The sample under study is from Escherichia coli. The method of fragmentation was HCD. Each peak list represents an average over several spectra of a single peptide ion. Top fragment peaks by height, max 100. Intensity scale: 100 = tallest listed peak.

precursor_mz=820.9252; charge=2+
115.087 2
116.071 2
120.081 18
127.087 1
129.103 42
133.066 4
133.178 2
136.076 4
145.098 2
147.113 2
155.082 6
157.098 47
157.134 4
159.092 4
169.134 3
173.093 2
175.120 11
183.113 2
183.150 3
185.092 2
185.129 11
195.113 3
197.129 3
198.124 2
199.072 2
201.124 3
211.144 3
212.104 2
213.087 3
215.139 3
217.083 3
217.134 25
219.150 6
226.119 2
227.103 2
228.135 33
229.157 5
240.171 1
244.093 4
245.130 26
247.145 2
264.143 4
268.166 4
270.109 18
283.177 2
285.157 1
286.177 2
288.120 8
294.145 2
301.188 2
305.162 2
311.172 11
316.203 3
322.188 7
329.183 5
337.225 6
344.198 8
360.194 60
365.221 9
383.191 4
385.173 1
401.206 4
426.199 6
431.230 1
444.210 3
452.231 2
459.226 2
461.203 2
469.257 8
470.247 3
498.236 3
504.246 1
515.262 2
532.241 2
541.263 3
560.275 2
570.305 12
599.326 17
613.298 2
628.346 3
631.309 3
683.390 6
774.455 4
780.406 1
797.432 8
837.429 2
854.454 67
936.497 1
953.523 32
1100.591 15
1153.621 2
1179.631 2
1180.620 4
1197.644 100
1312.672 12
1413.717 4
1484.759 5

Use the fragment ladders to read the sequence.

Neutral mass 1639.836 Da (precursor m/z 820.9252, 2+).

y-ion ladder, read starting at the C-terminus, from H2O plus a proton (19.018):
y1 175.120: +156.102 = R
y2 322.188: +147.068 = F
y3 469.257: +147.069 = F
y4 570.305: +101.048 = T
y5 683.390: +113.085 = L/I
y6 797.432: +114.042 = N
y7 854.454: +57.022 = G
y8 953.523: +99.069 = V
y9 1100.591: +147.068 = F
y10 1197.644: +97.053 = P
y11 1312.672: +115.028 = D
y12 1413.717: +101.045 = T
y13 1484.759: +71.042 = A
Remaining mass between the last y ion and MH+: 156.08 = a gap (could be R, or G + V, in either order)

b series | from N-terminus | start H+ (1.007):
b? 157.098: +156.091 = a gap (could be R, or G + V, in either order)
b? 228.135: +71.037 = A
b? 329.183: +101.048 = T
b? 444.210: +115.027 = D
b? 541.263: +97.053 = P

From these steps alone: (156.091 Da)ATDPFVGNLTFFR. Each L may be isoleucine.

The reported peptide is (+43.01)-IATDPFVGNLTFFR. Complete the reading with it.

The gap of 156.091 is (+43.01)-I, calculated 156.090.
The whole peptide comes to 1639.836 Da, against 1639.836 measured.

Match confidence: 99%
Annotated peaks:
mz,ion
1197.644,y10+
854.454,y7+
157.098,b1+
129.103,a1+
228.135,b2+
953.523,y8+
245.130,int PF
217.134,int PF-CO
120.081,imm F
270.109,int ATD-H2O
599.326,y10++
1100.591,y9+
570.305,y4+
1312.672,y11+
175.120,y1+
311.172,b3-H2O+
344.198,int PFV
469.257,y3+
797.432,y6+
288.120,int ATD
322.188,y2+
426.199,b4-H2O+
683.390,y5+
155.082,int AT-H2O
219.150,int FV-CO
1484.759,y13+
329.183,b3+
1413.717,y12+
1180.620,y10-NH3+
628.346,int PFVGNL
197.129,int LT-H2O
444.210,b4+
541.263,b5+
213.087,int DP
217.083,int TD
215.139,int LT
837.429,y7-NH3+
515.262,int PFVGN
247.145,int FV
173.093,int AT
145.098,int AT-CO
199.072,int TD-H2O
185.092,int DP-CO
1179.631,y10-H2O+
305.162,y2-NH3+
461.203,int TDPF
301.188,a3+
459.226,int DPFV
452.231,y3-NH3+
780.406,y6-NH3+
285.157,int GNL
936.497,y8-NH3+
385.173,int ATDP